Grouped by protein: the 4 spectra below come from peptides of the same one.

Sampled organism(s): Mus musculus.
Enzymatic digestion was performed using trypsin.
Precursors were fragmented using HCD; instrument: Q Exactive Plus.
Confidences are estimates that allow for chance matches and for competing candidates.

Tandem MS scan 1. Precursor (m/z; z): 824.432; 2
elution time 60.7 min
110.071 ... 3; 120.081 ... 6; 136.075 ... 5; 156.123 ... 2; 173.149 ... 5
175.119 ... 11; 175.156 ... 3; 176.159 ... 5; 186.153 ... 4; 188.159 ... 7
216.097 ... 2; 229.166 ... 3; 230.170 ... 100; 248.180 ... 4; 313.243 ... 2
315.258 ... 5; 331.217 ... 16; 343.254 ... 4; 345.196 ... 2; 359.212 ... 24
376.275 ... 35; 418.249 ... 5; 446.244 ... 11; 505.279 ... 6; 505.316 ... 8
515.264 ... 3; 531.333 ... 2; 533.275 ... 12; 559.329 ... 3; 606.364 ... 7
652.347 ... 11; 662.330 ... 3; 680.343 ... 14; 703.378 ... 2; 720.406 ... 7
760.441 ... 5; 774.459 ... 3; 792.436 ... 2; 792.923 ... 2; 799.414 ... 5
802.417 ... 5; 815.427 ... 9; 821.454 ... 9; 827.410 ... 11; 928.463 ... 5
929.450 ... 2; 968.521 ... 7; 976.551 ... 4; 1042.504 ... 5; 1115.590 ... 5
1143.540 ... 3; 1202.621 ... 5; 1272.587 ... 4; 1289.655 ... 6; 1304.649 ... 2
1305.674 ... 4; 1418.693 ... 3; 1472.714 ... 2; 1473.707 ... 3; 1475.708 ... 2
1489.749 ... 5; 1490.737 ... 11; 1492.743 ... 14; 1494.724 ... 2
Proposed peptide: (tmt)-ESSFFTNTEK(tmt)
Match confidence: 0.99
Fragment annotation: 120.081 (immonium F), 216.097 (int(TN)), 230.170 (whole tag), 331.217 (a1), 359.212 (b1), 376.275 (y1), 418.249 (a2), 446.244 (b2), 505.279 (a3), 505.316 (y2), 515.264 (b3-H2O), 533.275 (b3), 606.364 (y3), 652.347 (a4), 662.330 (b4-H2O), 680.343 (b4), 703.378 (y4-NH3), 720.406 (y4), 799.414 (a5), 815.427 (precursor-H2O 2+), 821.454 (y5), 827.410 (b5), 928.463 (b6), 968.521 (y6), 1042.504 (b7), 1115.590 (y7), 1143.540 (b8), 1202.621 (y8), 1272.587 (b9), 1289.655 (y9)

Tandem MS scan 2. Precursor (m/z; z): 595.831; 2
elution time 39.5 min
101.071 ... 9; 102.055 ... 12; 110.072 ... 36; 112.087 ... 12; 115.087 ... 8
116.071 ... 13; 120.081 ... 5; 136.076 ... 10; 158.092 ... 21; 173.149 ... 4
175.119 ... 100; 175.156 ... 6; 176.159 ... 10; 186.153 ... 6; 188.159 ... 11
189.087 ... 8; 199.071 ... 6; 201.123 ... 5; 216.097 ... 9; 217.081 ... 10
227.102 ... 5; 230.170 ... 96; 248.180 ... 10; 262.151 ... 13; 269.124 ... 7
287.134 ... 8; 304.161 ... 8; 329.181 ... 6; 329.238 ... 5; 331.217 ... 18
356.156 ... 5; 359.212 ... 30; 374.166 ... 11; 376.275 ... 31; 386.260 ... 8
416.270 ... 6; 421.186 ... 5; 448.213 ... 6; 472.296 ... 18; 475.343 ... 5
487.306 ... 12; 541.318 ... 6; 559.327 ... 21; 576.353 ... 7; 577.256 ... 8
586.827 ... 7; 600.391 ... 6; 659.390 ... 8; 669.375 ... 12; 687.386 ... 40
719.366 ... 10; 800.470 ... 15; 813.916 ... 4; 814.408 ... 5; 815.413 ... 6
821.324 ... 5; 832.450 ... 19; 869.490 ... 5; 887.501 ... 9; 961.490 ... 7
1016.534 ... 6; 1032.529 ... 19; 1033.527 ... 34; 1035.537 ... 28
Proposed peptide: (tmt)-ELSQLSER
Match confidence: 0.99
Fragment annotation: 101.071 (immonium Q), 102.055 (immonium E), 112.087 (immonium R-NH3), 158.092 (y1-NH3), 175.119 (y1), 189.087 (int(SE-CO)), 199.071 (int(SE-H2O)), 201.123 (int(LS)), 216.097 (int(SQ)), 217.081 (int(SE)), 230.170 (whole tag), 287.134 (y2-NH3), 304.161 (y2), 329.181 (int(LSQ)), 331.217 (a1), 359.212 (b1), 374.166 (y3-NH3), 472.296 (b2), 541.318 (b3-H2O), 559.327 (b3), 586.827 (precursor-H2O 2+), 659.390 (a4), 669.375 (b4-H2O), 687.386 (b4), 719.366 (y6), 800.470 (b5), 832.450 (y7), 869.490 (b6-H2O), 887.501 (b6), 1016.534 (b7)

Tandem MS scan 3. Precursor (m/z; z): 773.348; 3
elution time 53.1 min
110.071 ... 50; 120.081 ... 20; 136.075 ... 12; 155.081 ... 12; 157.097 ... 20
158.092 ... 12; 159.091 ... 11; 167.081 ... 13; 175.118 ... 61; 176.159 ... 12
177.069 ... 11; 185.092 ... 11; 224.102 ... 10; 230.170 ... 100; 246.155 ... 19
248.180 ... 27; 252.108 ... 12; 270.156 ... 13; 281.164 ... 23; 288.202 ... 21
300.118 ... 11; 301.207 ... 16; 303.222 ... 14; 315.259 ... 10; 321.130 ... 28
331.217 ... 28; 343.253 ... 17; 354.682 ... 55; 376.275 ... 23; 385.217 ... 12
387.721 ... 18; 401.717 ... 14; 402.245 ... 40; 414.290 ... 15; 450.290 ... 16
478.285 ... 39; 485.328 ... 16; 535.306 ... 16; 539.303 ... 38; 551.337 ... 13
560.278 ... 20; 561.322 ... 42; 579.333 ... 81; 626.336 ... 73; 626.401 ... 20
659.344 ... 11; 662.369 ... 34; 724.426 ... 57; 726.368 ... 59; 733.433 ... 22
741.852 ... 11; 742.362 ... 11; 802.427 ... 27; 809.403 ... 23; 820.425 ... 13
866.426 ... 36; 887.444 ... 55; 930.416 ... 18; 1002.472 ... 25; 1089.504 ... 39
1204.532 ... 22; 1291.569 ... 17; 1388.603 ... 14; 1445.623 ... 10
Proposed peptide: (tmt)-TFTM(ox)M(ox)GPSDSDNFSHNLR
Match confidence: 0.99
Fragment annotation: 110.071 (immonium H), 120.081 (immonium F), 155.081 (int(GP)), 157.097 (int(PS-CO)), 158.092 (y1-NH3), 167.081 (int(PS-H2O)), 175.118 (y1), 185.092 (int(PS)), 230.170 (whole tag), 252.108 (int(HN)), 270.156 (y4 2+), 288.202 (y2), 300.118 (int(PSD)), 303.222 (a1), 331.217 (b1), 385.217 (y3-NH3), 402.245 (y3), 450.290 (a2), 478.285 (b2), 539.303 (y4), 551.337 (a3), 561.322 (b3-H2O), 579.333 (b3), 626.336 (y5), 662.369 (b4-CH4SO), 726.368 (b4), 809.403 (b5-CH4SO), 866.426 (b6-CH4SO), 887.444 (y7), 930.416 (b6), 1002.472 (y8), 1089.504 (y9), 1204.532 (y10), 1291.569 (y11), 1388.603 (y12)

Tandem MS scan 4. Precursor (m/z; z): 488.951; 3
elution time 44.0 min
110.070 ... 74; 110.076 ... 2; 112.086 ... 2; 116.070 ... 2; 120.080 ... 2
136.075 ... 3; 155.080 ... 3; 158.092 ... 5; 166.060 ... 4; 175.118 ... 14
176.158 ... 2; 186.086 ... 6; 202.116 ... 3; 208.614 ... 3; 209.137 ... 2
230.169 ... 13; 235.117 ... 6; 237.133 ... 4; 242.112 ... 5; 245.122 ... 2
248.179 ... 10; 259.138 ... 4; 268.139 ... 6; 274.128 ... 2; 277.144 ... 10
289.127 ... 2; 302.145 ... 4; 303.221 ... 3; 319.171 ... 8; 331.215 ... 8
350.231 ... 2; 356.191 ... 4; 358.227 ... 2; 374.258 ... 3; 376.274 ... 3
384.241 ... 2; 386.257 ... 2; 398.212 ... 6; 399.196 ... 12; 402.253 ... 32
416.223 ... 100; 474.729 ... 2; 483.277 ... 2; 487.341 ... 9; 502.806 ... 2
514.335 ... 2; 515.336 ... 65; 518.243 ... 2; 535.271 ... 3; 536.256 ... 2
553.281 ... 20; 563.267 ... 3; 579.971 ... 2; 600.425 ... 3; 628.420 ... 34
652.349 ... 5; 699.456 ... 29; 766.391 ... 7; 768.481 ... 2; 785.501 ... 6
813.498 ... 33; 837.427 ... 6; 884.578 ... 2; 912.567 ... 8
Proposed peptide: (tmt)-TAIIANVHPGSR
Match confidence: 0.99
Fragment annotation: 110.070 (immonium H), 112.086 (immonium R-NH3), 155.080 (int(PG)), 158.092 (y1-NH3), 175.118 (y1), 186.086 (int(AN)), 208.614 (y4 2+), 209.137 (int(VH-CO)), 230.169 (whole tag), 235.117 (int(HP)), 237.133 (int(VH)), 242.112 (int(PGS)), 245.122 (y2-NH3), 268.139 (y5-H2O 2+), 277.144 (y5 2+), 302.145 (y3-NH3), 303.221 (a1), 319.171 (y3), 331.215 (b1), 374.258 (a2), 384.241 (b2-H2O), 398.212 (y4-H2O), 399.196 (y4-NH3), 402.253 (b2), 416.223 (y4), 483.277 (precursor-NH3 3+), 487.341 (a3), 515.336 (b3), 535.271 (y5-H2O), 536.256 (y5-NH3), 553.281 (y5), 600.425 (a4), 628.420 (b4), 652.349 (y6), 699.456 (b5), 766.391 (y7), 785.501 (a6), 813.498 (b6), 837.427 (y8), 912.567 (b7)

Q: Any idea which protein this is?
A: Kinesin-like protein KIF15 (Kif15, Q6P9L6).

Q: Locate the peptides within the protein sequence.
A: TFTMMGPSDSDNFSHNLR (116-133), TAIIANVHPGSR (334-345), ESSFFTNTEK (574-583), ELSQLSER (831-838).

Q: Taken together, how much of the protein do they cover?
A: 3% of the sequence (48 out of 1387 residues).